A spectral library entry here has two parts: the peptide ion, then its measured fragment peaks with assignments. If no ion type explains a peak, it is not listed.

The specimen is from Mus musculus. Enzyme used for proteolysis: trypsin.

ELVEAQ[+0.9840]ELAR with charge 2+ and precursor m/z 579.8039
102.055 13 a1
175.119 26 y1
185.165 26 internal LV-CO
201.123 17 internal VE-CO
213.160 12 internal LV
215.139 78 a2
225.123 13 b2-H2O
229.117 19 internal VE
243.134 47 b2
246.156 11 y2
324.192 16 b3-H2O
359.239 16 y3
488.283 23 y4
617.325 32 y5
688.362 82 y6
799.394 25 y7-H2O
817.404 100 y7
916.473 65 y8
Probability: 99%

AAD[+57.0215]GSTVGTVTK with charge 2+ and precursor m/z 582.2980
115.087 66 a2
129.102 52 y1-H2O
130.086 19 y1-NH3
143.081 48 b2
145.061 67 internal GS
147.113 44 y1
202.081 13 internal D[+57.0215]G-CO
230.077 32 internal D[+57.0215]G
244.092 26 internal AD[+57.0215]
248.160 37 y2
258.144 11 internal TVG
301.114 13 internal AD[+57.0215]G
315.129 39 b3
317.108 10 internal D[+57.0215]GS
347.228 35 y3
502.256 11 y10-H2O++
505.298 72 y5
604.366 32 y6
705.413 48 y7
792.445 41 y8
831.455 10 y9-H2O
849.467 100 y9
1021.514 58 y10
Probability: 90%